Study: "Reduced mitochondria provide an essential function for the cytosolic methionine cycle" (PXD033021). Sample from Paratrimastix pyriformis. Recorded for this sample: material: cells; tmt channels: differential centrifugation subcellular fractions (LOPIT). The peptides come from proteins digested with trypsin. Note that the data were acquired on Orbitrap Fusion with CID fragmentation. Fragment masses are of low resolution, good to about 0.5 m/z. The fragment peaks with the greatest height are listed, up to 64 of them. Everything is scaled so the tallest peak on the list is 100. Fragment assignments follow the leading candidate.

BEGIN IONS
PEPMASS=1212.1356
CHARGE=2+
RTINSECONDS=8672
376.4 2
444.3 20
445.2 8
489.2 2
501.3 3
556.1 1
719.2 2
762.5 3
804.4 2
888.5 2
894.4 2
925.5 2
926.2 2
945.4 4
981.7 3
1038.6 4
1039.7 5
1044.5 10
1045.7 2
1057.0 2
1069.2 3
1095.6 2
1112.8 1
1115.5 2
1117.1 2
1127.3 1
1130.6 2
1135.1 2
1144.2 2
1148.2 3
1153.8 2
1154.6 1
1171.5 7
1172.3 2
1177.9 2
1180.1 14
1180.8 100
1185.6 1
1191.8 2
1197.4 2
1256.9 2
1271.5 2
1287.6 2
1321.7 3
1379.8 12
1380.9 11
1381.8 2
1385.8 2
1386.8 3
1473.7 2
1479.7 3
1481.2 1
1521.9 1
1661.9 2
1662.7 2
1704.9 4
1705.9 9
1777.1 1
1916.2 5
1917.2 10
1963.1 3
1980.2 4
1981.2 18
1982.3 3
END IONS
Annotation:
  762.5 y4
  1038.6 y6 +IY
  1379.8 y9 +PED
  1704.9 y12 +PEV
  444.3 b2 +(tmt)-VN(deam)
  501.3 b3 +G
  945.4 b7
  1044.5 b8 +V
  1385.8 b11 +PED
  1661.9 b13 +IY
  1963.1 y15-NH3
  981.7 y15-H2O 2+
  445.2 b2 iso1
  1045.7 b8 iso1
  1380.9 y9 iso1
  1662.7 b13 iso1
Top hit: (tmt)-VN(deam)GM(ox)APEVPEDIYC(cam)LIK(tmt) (confidence 98%)
Calculated mass: 2422.2530 Da
Backbone bonds with an ion: 7 of 16
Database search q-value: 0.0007
Protein: 40S ribosomal protein S13 (PAPYR_401, A0ABQ8V238)
Location: 77-93
Measured neutral mass: 2422.257 Da
Residues whose order the peaks leave open: V1-N2, M4-A5, P6-E7, P9-D11, I12-Y13, C14-K17